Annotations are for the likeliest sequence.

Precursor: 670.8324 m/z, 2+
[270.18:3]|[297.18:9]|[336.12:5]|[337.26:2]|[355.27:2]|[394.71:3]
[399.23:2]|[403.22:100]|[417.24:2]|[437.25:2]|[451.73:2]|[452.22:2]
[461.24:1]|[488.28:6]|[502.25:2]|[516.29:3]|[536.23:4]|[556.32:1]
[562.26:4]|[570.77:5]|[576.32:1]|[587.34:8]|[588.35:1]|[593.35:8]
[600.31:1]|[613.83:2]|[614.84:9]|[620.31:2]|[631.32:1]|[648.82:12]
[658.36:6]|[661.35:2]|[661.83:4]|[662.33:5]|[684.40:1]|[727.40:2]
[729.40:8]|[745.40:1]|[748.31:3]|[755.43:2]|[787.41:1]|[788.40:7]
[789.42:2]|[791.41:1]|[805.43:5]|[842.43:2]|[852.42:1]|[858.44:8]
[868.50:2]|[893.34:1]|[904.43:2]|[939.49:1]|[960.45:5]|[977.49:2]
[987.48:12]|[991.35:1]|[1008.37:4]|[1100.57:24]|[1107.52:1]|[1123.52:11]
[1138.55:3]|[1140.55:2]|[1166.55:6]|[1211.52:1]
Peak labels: 437.25 y3; 593.35 y4; 805.43 y6; 403.22 y6^2; 977.49 y8; 1140.55 y9; 570.77 y9^2; 620.31 y10^2; 536.23 b5; 748.31 b7; 904.43 b8; 1166.55 b10; 576.32 y4-NH3; 787.41 y6-H2O; 788.40 y6-NH3; 394.71 y6-NH3^2; 451.73 y7-H2O^2; 452.22 y7-NH3^2; 960.45 y8-NH3; 1123.52 y9-NH3; 562.26 y9-NH3^2; 1138.55 a10; 661.83 prec-H2O^2; 662.33 prec-NH3^2; 336.12 int. YGD; 631.32 int. PDRYV
Sequences that fit:
* TVYGDPDRYVR, near certain
Mods: none
Calculated mass: 1339.6521 Da
Share of listed intensity explained: 56%
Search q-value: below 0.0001
Neutral mass: 1339.650 Da
Order not shown by the fragments: G4-D5, P6-D7, Y9-V10
Likely also present: LKLEEAAAAQAAR, 2+, precursor 671.38. Ions: 355.27 b3; 516.29 y5; 658.36 y7; 684.40 b6; 729.40 y8; 755.43 b7; 858.44 y9; 987.48 y10; 1100.57 y11

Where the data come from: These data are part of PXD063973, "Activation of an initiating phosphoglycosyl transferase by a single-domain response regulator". The sample was obtained from Myxococcus xanthus DK 1622. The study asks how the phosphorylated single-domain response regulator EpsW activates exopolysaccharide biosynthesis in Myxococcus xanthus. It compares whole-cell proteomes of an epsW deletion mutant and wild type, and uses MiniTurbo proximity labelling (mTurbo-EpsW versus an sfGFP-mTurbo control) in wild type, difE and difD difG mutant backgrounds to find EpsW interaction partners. Experimental condition: strain: DK1622 background; material: cells. The proteins underwent trypsin digestion. The measurements used Orbitrap Exploris 480 as the mass spectrometer and HCD for fragmentation.